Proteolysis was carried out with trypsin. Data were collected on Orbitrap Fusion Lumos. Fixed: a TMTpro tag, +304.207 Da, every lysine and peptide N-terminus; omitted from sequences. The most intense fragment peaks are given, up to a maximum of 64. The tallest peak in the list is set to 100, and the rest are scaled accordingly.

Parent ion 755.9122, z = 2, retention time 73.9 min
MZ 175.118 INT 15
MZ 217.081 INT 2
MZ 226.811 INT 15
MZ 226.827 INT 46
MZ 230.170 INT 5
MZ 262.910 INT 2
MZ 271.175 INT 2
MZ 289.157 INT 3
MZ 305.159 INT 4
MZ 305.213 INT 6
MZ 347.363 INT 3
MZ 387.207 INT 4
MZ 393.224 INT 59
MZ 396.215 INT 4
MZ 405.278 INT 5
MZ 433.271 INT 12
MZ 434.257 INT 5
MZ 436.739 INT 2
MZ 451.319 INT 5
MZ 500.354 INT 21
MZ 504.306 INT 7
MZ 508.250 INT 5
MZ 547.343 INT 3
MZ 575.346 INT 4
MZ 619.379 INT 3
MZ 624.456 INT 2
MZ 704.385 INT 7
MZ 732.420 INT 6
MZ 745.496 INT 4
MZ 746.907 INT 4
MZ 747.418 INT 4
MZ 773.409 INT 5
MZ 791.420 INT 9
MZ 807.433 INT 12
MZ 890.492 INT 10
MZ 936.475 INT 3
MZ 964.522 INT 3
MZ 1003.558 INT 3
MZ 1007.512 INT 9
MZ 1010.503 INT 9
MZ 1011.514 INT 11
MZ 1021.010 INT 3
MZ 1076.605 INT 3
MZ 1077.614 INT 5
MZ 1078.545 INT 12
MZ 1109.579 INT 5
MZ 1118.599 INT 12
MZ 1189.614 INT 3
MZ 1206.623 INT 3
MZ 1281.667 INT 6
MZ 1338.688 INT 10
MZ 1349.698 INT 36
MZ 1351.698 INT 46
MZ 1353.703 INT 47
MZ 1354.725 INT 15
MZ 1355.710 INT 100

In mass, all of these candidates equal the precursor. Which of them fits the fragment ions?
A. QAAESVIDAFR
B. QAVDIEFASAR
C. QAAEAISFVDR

(A)
How many b and y ions match? 14 for A, 5 for B and 9 for C.

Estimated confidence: 99%
Marked peaks:
393.224: y3
175.118: y1
1118.599: b8
807.433: y7
1078.545: y10
433.271: b1
890.492: b6
791.420: b5
1007.512: y9
504.306: b2
704.385: b4
305.213: intact tag
773.409: b5-H2O
405.278: a1
508.250: y4
575.346: b3
746.907: parent-H2O(2+)
305.159: y2-NH3
936.475: y8
Looks chimeric with: ELANYDVILR, 2+, precursor 755.43. Ions: y4 500.354, b2 547.343, b4 732.420, b6 1010.503, y9 1076.605, b7 1109.579